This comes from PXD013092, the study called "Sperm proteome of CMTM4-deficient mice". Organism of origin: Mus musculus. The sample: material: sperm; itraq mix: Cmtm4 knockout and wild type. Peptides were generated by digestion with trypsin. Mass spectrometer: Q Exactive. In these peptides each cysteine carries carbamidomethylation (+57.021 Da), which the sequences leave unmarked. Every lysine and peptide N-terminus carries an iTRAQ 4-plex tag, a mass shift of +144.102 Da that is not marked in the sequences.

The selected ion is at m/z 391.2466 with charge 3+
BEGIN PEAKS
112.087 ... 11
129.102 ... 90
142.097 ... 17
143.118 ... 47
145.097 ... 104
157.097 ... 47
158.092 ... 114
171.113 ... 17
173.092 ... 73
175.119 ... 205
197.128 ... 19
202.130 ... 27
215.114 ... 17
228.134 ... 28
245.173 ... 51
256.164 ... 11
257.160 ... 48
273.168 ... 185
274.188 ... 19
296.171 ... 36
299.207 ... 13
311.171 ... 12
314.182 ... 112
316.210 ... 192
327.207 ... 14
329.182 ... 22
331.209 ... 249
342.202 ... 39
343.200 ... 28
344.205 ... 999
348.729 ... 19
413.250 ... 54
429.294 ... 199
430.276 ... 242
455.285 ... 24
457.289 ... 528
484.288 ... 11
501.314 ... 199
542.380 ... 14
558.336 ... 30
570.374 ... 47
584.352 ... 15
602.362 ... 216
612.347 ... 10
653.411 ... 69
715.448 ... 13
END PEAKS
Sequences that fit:
* GAALITAVGVR | 99%
PTMs: only the fixed ones; Precursor mass error: -2.3 ppm; Matched intensity: 94%; Backbone bonds with an ion: 10 of 10; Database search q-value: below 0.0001; Source protein: Hexokinase-1 (Hk1, P17710); Protein positions: 956-966; Organism: Mus musculus; Neutral mass: 1170.718 Da; Order not fixed by the main ion series: none
Fragment assignments: {"imm(R-17)": 112.087, "internal-VG-28": 129.102, "internal-AV-28": 143.118, "internal-TA-28": 145.097, "internal-VG": 157.097, "y1-17": 158.092, "internal-AV": 171.113, "internal-TA": 173.092, "y1": 175.119, "b1": 202.130, "internal-AVG": 228.134, "a2": 245.173, "internal-AAL": 256.164, "y2-17": 257.160, "b2": 273.168, "y2": 274.188, "y3-17": 314.182, "a3": 316.210, "internal-TAVG": 329.182, "y3": 331.209, "b3": 344.205, "y4-17": 413.250, "a4": 429.294, "y4": 430.276, "b4": 457.289, "y5-17": 484.288, "y5": 501.314, "a5": 542.380, "b5": 570.374, "y6-18": 584.352, "y6": 602.362, "b6-18": 653.411, "y7": 715.448}